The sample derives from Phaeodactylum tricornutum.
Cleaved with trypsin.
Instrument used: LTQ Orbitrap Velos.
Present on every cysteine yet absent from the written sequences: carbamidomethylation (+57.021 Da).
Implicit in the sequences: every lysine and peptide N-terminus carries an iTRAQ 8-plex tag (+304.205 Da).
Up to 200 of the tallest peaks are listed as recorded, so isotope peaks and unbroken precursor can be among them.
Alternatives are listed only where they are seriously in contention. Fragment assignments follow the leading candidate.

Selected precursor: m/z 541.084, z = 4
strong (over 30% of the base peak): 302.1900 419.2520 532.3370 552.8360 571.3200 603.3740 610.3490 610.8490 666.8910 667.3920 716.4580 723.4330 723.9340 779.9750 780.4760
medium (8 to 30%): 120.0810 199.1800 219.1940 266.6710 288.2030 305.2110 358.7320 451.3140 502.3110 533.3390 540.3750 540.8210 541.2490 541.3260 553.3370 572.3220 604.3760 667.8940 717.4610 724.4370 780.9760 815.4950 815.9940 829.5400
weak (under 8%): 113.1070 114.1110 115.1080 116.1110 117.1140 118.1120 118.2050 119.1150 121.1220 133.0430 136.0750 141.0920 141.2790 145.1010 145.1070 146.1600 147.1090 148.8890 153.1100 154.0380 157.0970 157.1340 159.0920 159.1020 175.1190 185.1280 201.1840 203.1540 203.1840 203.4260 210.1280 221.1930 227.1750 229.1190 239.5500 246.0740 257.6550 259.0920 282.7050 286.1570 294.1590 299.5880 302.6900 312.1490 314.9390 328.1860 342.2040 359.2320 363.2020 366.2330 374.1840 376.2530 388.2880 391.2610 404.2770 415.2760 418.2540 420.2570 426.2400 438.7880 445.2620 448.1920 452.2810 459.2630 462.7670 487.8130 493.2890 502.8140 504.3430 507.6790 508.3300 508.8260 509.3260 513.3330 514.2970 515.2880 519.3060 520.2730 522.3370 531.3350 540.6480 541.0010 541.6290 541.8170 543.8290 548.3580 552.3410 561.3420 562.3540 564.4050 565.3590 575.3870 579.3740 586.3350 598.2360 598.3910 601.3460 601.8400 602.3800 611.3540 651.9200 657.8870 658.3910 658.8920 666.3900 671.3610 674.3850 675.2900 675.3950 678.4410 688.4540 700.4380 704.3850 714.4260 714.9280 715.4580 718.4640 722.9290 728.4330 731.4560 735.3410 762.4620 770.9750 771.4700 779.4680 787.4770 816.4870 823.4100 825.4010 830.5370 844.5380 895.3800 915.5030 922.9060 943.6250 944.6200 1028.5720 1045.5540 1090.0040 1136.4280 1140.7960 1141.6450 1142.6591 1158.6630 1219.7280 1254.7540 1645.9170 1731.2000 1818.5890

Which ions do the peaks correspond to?
tag reporter: 113.1070
tag reporter: 114.1110
tag reporter: 115.1080
tag reporter: 116.1110
tag reporter: 117.1140
tag reporter: 118.1120
tag reporter: 119.1150
tag reporter: 121.1220
internal-IA-CO: 157.1340
y1: 175.1190
internal-IA: 185.1280
internal-IL-CO: 199.1800
internal-IL: 227.1750
internal-LD: 229.1190
y4^2: 257.6550
y2: 288.2030
tag ion: 305.2110
internal-LLD: 342.2040
a1: 391.2610
b1: 419.2520
b1 13C: 420.2570
y6^2: 502.3110
y6^2 13C: 502.8140
a2: 504.3430
y4: 514.2970
b2: 532.3370
b2 13C: 533.3390
y7-H2O^2: 543.8290
y7^2: 552.8360
y7^2 13C: 553.3370
y5: 571.3200
y5 13C: 572.3220
a3: 575.3870
y8-H2O^2: 601.3460
y8-NH3^2: 601.8400
b3: 603.3740
b3 13C: 604.3760
y8^2: 610.3490
y8^2 13C: 610.8490
y8^2 13C2: 611.3540
y9-H2O^2: 657.8870
y9-H2O^2 13C: 658.3910
y9-H2O^2 13C2: 658.8920
y9^2: 666.8910
y9^2 13C: 667.3920
y9^2 13C2: 667.8940
y10-H2O^2: 714.4260
y10-H2O^2 13C: 714.9280
b4: 716.4580
b4 13C: 717.4610
b4 13C2: 718.4640
y10^2: 723.4330
y10^2 13C: 723.9340
y10^2 13C2: 724.4370
internal-LDTK: 762.4620
y11-H2O^2: 770.9750
y11-NH3^2: 771.4700
y11^2: 779.9750
y11^2 13C: 780.4760
y11^2 13C2: 780.9760
y12^2: 815.4950
b10-NH3^2: 815.9940
b5: 829.5400
b5 13C: 830.5370

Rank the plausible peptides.
NIAILLDTKGPEIR, firm

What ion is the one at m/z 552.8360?
For m/z 552.8360, the assignment is y7^2: the last 7 residues (TKGPEIR), charge 2+.

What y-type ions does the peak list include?
y1, y2, y4, y5, y6, y7, y8, y9, y10, y11 and y12.

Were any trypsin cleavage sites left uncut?
Yes, 1; the enzyme did not cut after K9.

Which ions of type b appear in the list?
b1, b2, b3, b4 and b5.